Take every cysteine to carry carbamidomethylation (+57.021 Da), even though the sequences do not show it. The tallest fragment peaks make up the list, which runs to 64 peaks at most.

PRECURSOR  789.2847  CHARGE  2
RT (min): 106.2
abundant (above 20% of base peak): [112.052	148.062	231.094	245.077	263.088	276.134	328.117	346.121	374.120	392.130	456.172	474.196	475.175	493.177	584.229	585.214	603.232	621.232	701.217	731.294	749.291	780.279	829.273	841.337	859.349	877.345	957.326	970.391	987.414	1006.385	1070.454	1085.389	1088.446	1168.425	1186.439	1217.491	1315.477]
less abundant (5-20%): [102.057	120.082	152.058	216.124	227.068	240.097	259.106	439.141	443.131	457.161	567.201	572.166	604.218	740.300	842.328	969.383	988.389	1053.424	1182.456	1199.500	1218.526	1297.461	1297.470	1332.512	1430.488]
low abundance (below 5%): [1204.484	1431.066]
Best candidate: FQS[+79.9663]EEQQQTEDE
Confidence: confident, 99%
Mods: phosphorylation on S3; Theoretical neutral mass: 1576.5566 Da; Share of listed intensity explained: 74%; Backbone bonds with an ion: 10 of 11; Precursor neutral mass: 1576.555 Da; Peptide ends: one end was not made by the enzyme
Assigned peaks:
y1: 148.062
y2: 263.088
y3: 392.130
y4: 493.177
y5: 621.232
y6: 749.291
y7: 877.345
y8: 1006.385
b2: 276.134
b3: 443.131
b4: 572.166
b5: 701.217
b6: 829.273
b7: 957.326
b8: 1085.389
b9: 1186.439
b10: 1315.477
b11: 1430.488
y2-H2O: 245.077
y3-H2O: 374.120
y4-H2O: 475.175
y5-NH3: 604.218
y8-H2O: 988.389
b2-NH3: 259.106
b4-H3PO4: 474.196
b5-H3PO4: 603.232
b6-H3PO4: 731.294
b7-H3PO4: 859.349
b8-H3PO4: 987.414
b9-H3PO4: 1088.446
b9-H2O: 1168.425
b10-H3PO4: 1217.491
b10-H2O: 1297.470
b11-H3PO4: 1332.512
precursor-H3PO4^2+: 740.300
precursor-H2O^2+: 780.279
internal-TED: 346.121
immonium F: 120.082

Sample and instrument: Sample origin: Arabidopsis thaliana. The study examines how the Raf-like kinases Raf36 and Raf22, which act downstream of SnRK2 kinases, shape abscisic acid (ABA) signalling in Arabidopsis. Phosphoproteomes of wild-type and raf22raf36-1 double mutant plants were compared to find proteins phosphorylated downstream of these kinases. Protease for the digest: trypsin. Acquisition instrument: TripleTOF 5600.